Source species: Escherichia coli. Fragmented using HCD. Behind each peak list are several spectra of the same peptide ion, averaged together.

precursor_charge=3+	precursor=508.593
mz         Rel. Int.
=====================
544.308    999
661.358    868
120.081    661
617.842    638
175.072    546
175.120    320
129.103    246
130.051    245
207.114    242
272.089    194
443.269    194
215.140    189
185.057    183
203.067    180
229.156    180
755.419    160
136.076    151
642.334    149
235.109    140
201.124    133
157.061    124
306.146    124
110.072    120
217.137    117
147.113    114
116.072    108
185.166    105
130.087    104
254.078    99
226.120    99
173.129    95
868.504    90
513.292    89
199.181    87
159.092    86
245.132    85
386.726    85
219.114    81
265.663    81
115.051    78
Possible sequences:
#1 DSSFAMLLEAQRR (0.99)
Modifications: none; Formula: C64H106N20O21S; Theoretical neutral mass: 1522.7562 Da; Matched intensity: 72%; Source protein: Glutathione synthetase (gshB, P04425); Taxon: Escherichia coli
Interpreted peaks:
immonium F 120.081
a2 175.072
y1 175.120
b2-18 185.057
b2 203.067
int. SF-28 207.114
int. ML-28 217.137
int. FA 219.114
int. SF 235.109
int. ML 245.132
y4^2 265.663
b3-18 272.089
int. SFA 306.146
y6^2 386.726
y7^2 443.269
y4-17 513.292
y9^2 544.308
y10^2 617.842
y5-17 642.334
y11^2 661.358
y6-17 755.419
y7-17 868.504